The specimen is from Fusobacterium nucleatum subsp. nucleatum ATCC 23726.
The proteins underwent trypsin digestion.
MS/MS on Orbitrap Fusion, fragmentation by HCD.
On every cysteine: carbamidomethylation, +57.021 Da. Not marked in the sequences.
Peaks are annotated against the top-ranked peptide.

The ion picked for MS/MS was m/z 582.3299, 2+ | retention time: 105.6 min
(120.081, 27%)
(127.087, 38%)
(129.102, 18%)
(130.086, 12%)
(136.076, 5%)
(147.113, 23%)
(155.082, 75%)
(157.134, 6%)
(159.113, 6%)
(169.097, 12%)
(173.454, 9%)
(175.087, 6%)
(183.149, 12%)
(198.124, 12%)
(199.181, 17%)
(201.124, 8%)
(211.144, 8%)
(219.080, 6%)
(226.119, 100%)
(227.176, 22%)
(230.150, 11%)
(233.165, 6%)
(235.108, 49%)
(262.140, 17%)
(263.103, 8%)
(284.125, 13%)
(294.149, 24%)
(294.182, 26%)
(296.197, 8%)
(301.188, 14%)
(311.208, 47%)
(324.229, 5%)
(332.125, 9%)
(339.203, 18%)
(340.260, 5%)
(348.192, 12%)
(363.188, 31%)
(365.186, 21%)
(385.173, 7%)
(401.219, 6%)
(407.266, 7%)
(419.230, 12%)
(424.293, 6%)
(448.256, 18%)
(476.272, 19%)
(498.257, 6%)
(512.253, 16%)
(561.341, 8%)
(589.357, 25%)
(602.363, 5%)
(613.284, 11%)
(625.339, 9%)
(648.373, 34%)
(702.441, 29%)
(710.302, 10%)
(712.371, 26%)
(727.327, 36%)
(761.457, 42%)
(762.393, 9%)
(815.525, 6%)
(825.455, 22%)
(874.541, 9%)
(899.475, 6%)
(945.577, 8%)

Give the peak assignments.
147.113 -> y1 +K; 294.149 -> y2 +M[Oxidation]; 365.186 -> y3 +A; 512.253 -> y4 +F; 625.339 -> y5 +L; 712.371 -> y6 +S; 825.455 -> y7 +I; 155.082 -> b2 +GP; 226.119 -> b3 +A; 339.203 -> b4 +I; 129.102 -> y1-H2O; 130.086 -> y1-NH3; 230.150 -> y2-CH4SO; 301.188 -> y3-CH4SO; 448.256 -> y4-CH4SO; 561.341 -> y5-CH4SO; 648.373 -> y6-CH4SO; 761.457 -> y7-CH4SO; 874.541 -> y8-CH4SO; 945.577 -> y9-CH4SO; 127.087 -> a2; 198.124 -> a3; 311.208 -> a4; 348.192 -> SLF internal; 419.230 -> SLFA internal; 120.081 -> imm. F

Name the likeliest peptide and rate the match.
GPAIISLFAM[Oxidation]K, 99%

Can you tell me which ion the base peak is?
m/z 226.119 is identified as b3, representing the first 3 residues (GPA), charge 1+.

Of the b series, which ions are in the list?
b2, b3 and b4.